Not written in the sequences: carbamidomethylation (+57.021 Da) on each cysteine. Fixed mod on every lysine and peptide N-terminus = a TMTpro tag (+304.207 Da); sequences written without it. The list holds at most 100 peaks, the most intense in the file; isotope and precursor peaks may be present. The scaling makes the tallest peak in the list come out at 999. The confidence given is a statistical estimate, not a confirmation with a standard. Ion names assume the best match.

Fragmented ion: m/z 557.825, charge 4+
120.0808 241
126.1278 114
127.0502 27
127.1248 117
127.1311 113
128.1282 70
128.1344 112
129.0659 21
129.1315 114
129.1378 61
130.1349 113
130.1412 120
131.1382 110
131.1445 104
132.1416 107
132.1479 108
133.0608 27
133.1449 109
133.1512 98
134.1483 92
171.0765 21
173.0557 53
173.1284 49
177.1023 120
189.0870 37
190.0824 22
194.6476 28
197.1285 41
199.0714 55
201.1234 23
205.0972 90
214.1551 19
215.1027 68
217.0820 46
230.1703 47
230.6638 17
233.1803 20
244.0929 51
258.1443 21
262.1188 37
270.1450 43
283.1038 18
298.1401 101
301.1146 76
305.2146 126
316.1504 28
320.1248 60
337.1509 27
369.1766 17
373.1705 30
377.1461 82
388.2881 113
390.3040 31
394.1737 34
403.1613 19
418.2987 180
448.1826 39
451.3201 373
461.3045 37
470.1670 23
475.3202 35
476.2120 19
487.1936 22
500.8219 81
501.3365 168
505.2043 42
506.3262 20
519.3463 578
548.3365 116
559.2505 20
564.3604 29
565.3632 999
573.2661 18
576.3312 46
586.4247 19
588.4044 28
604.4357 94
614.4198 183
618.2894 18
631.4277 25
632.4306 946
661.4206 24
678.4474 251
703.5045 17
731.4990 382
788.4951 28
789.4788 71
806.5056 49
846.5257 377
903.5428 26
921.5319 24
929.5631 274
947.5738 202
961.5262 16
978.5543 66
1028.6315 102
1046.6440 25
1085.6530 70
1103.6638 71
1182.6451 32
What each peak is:
451.3201	y1 +K
565.3632	y2 +N
678.4474	y3 +I
806.5056	y4 +Q
921.5319	y5 +D
978.5543	y6 +G
1182.6451	y8 +GF
418.2987	b1 +L
519.3463	b2 +T
632.4306	b3 +I
731.4990	b4 +V
846.5257	b5 +D
947.5738	b6 +T
1046.6440	b7 +V
1103.6638	b8 +G
548.3365	y2-NH3
661.4206	y3-NH3
788.4951	y4-H2O
789.4788	y4-NH3
961.5262	y6-NH3
501.3365	b2-H2O
614.4198	b3-H2O
929.5631	b6-H2O
1028.6315	b7-H2O
1085.6530	b8-H2O
390.3040	a1
604.4357	a3
703.5045	a4
173.0557	internal GD
173.1284	internal TV-CO
177.1023	internal GF-CO
189.0870	internal DT-CO
199.0714	internal DT-H2O
201.1234	internal TV
205.0972	internal GF
215.1027	internal VD
217.0820	internal DT
244.0929	internal DQ
258.1443	internal TVG
262.1188	internal GFG
298.1401	internal VDT-H2O
301.1146	internal GDQ
316.1504	internal VDT
320.1248	internal FGD
373.1705	internal DTVG
377.1461	internal GFGD
448.1826	internal FGDQ
120.0808	immonium F
305.2146	intact tag
126.1278	reporter
127.1248	reporter
127.1311	reporter
128.1282	reporter
128.1344	reporter
129.1315	reporter
129.1378	reporter
130.1349	reporter
130.1412	reporter
131.1382	reporter
131.1445	reporter
132.1416	reporter
132.1479	reporter
133.1449	reporter
133.1512	reporter
134.1483	reporter
Candidate: LTIVDTVGFGDQINK 99%
Theoretical neutral mass: 2227.2709 Da | Matched intensity: 89% | Cleavages seen: 14 of 14 | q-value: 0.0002 | Protein: Septin-11 (Septin11, B3GNI6) | Precursor neutral mass: 2227.271 Da

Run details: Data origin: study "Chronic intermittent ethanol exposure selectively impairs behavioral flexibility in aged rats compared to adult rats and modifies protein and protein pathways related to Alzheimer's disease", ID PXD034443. Biological source: Rattus norvegicus. The sample: material: hippocampus; time: young adult (8 weeks old at start); tmt mix: ethanol gavage and water gavage rats; fraction: 10. Proteolysis was carried out with trypsin. Instrument = Q Exactive HF.